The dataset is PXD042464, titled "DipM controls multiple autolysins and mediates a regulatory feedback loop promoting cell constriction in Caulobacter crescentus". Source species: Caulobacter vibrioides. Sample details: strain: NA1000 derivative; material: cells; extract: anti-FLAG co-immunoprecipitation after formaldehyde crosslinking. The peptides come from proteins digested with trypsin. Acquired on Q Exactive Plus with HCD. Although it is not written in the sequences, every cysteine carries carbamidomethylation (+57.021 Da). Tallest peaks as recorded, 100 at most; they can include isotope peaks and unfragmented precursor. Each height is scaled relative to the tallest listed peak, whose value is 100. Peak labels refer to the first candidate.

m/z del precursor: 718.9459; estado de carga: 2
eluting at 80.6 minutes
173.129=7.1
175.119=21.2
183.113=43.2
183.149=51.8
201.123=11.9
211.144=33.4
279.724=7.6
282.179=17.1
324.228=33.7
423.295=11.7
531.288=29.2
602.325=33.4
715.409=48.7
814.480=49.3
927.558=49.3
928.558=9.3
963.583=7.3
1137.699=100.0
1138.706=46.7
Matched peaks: 175.119 = y1 +R | 531.288 = y5 | 602.325 = y6 +A | 715.409 = y7 +L | 814.480 = y8 +V | 927.558 = y9 +L | 1137.699 = y11 +PI | 201.123 = b2 +VT | 183.113 = b2-H2O | 282.179 = b3-H2O | 173.129 = a2 | 183.149 = internal-PI-CO | 211.144 = internal-PI | 324.228 = internal-PIL | 423.295 = internal-VPIL | 928.558 = y9 M+1 | 1138.706 = y11 M+1
Candidates:
#1 VTVPILVLAGALDR 0.99
Calculated mass: 1435.8762 Da
Intensity explained: 98%
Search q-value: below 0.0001
Neutral mass: 1435.877 Da
Order not fixed by the main ion series: V1-T2, P4-I5, G10-D13